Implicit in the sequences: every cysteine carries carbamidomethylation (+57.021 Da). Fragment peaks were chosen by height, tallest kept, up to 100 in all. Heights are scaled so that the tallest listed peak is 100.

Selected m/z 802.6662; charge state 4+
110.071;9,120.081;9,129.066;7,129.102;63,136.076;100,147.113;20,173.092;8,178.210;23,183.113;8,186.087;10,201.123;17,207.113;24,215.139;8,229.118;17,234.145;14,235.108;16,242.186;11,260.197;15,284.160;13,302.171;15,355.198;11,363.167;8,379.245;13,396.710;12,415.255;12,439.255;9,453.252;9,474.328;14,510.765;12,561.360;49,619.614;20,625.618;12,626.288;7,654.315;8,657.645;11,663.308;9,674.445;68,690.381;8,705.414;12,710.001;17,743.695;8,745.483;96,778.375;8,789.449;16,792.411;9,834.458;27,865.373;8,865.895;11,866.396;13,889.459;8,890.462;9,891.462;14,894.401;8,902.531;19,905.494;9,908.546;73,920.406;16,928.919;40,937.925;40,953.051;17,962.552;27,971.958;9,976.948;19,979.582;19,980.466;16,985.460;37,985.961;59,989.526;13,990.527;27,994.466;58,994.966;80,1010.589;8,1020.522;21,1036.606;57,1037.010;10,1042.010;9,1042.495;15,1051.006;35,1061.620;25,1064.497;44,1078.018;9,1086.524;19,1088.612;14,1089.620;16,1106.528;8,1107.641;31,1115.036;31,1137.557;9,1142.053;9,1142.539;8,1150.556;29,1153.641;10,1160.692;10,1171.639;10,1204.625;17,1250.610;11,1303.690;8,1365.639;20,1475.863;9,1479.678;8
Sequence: KIHQNNGLDTEN[+0.9840]NHNGSLLAGAYAISTLIK
Posterior probability: 50%
Competing matches: KIHQNNGLDTENNHN[+0.9840]GSLLAGAYAISTLIK, probability 30%; KIHQNNGLDTENN[+0.9840]HNGSLLAGAYAISTLIK, probability 20%
Precursor neutral mass: 3206.636 Da
Assigned peaks (top candidate): 147.113 -> y1 +K | 260.197 -> y2 +I | 474.328 -> y4 +TL | 561.360 -> y5 +S | 674.445 -> y6 +I | 745.483 -> y7 +A | 908.546 -> y8 +Y | 979.582 -> y9 +A | 1036.606 -> y10 +G | 1107.641 -> y11 +A | 242.186 -> b2 +KI | 379.245 -> b3 +H | 792.411 -> b7 | 396.710 -> b7++ | 905.494 -> b8 +L | 453.252 -> b8++ | 1020.522 -> b9 +D | 510.765 -> b9++ | 1250.610 -> b11 +TE | 1365.639 -> b12 +N[+0.9840] | 1479.678 -> b13 +N | 865.895 -> b15++ +HN | 894.401 -> b16++ +G | 937.925 -> b17++ +S | 625.618 -> b17+++ | 994.466 -> b18++ +L | 663.308 -> b18+++ | 1051.006 -> b19++ +L | 1086.524 -> b20++ +A | 1115.036 -> b21++ +G | 743.695 -> b21+++ | 1150.556 -> b22++ +A | 129.102 -> y1-H2O | 962.552 -> y9-NH3 | 1089.620 -> y11-H2O | 302.171 -> b5-H2O++ | 928.919 -> b17-H2O++ | 985.460 -> b18-H2O++ | 1042.010 -> b19-H2O++ | 1042.495 -> b19-NH3++ | 1078.018 -> b20-NH3++ | 1106.528 -> b21-NH3++ | 129.066 -> int AG | 183.113 -> int SL-H2O | 201.123 -> int SL | 207.113 -> int AY-CO | 215.139 -> int TL | 229.118 -> int LD | 235.108 -> int AY | 363.167 -> int AGAY | 415.255 -> int ISTL | 110.071 -> imm. H | 136.076 -> imm. Y | 866.396 -> b15++ 13C | 985.961 -> b18-H2O++ 13C | 994.966 -> b18++ 13C

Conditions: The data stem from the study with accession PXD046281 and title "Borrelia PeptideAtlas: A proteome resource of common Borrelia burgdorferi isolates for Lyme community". Organism(s): Borreliella burgdorferi. Sample conditions: run type: fraction series; strain: B31-5A4; extract: total proteome, high pH reversed-phase fractionation; fraction: fraction 11.